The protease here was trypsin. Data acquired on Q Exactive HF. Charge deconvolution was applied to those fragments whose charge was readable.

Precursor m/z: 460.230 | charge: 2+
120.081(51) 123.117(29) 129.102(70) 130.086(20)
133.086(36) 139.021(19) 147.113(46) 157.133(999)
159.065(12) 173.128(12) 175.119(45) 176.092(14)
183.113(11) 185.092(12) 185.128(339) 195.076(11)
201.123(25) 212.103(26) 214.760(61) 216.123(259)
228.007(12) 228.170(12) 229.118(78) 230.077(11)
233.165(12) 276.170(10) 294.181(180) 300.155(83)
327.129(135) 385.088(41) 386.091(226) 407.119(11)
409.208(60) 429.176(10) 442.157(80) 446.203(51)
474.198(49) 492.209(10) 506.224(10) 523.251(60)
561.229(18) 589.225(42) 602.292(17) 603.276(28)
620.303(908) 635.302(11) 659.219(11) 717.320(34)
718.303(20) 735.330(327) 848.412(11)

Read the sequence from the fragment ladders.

The precursor appears at m/z 460.230 with charge 2+; its neutral mass is 918.445 Da.

y ladder from the C-terminus, baseline water + proton = 19.018:
y1 147.113: +128.095 = K
y2 294.181: +147.068 = F
y3 409.208: +115.027 = D
y4 523.251: +114.043 = N
y5 620.303: +97.052 = P
y6 735.330: +115.027 = D
y7 848.412: +113.082 = L/I
Step from the final y ion to the whole peptide (MH+): 71.04 = A

b ladder as read from the N-terminus, with a proton (1.007) as the base:
b2 185.128: +184.121 = a gap that may be A + L/I (this step gives no order)
b3 300.155: +115.027 = D

The match is ALDPNDFK (calculated mass 918.445 Da). The ladders do not distinguish L from I.

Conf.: 99%
Fragment ions: immonium F 120.081 | y1-H2O 129.102 | y1-NH3 130.086 | y1 147.113 | a2 157.133 | b2 185.128 | int LD-CO 201.123 | int PN 212.103 | int LD 229.118 | int ND 230.077 | y2-H2O 276.170 | y2 294.181 | b3 300.155 | int DPN 327.129 | y3 409.208 | int DPND 442.157 | int PNDF 474.198 | y4-NH3 506.224 | y4 523.251 | y5-H2O 602.292 | y5-NH3 603.276 | y5 620.303 | y6-H2O 717.320 | y6-NH3 718.303 | y6 735.330 | y7 848.412